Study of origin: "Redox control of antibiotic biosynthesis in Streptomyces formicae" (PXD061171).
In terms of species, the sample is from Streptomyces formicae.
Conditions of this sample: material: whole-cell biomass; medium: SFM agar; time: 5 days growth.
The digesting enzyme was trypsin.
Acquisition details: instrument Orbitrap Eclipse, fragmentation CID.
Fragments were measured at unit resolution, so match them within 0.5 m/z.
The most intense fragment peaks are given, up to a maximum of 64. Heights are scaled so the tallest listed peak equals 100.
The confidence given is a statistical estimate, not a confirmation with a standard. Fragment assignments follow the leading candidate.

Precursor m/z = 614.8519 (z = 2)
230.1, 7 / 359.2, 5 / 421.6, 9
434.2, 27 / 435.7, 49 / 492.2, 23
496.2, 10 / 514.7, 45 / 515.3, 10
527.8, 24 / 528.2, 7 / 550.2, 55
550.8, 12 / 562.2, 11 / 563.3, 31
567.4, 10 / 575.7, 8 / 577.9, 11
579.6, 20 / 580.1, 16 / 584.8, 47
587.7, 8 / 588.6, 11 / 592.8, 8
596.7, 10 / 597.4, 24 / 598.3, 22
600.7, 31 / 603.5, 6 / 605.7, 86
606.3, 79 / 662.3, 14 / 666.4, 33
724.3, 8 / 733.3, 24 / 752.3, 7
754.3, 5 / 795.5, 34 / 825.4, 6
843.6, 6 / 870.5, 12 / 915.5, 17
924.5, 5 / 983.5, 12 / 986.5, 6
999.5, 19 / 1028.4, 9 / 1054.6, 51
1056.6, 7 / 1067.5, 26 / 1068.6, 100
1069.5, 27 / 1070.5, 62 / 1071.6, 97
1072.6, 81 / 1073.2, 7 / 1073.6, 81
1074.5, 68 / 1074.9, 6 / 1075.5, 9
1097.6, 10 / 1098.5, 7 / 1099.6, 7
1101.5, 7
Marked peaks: precursor-H2O^2 = 605.7 | b7 = 1054.6 | b5^2 = 435.7 | y7 = 795.5 | y6 = 666.4 | b2 = 563.3 | b1 = 434.2 | b4 = 733.3 | b7^2 = 527.8 | b6^2 = 492.2 | b3 = 662.3 | b6 = 983.5 | b5 = 870.5 | y5 = 567.4 | y4 = 496.2 | y3 = 359.2
Assignment: (tmtpro)-EEVAHLAR [99%]
Modified residues: a TMTpro tag on the N-terminus
Formula: C47[13C]7H90N14[15N]2O16
Theoretical neutral mass: 1227.6896 Da
Cleavages seen: 7 of 7
From protein: Aspartyl/glutamyl-tRNA(Asn/Gln) amidotransferase subunit C (gatC, A0A291QGV7)
Species: Streptomyces formicae
Observed mass: 1227.689 Da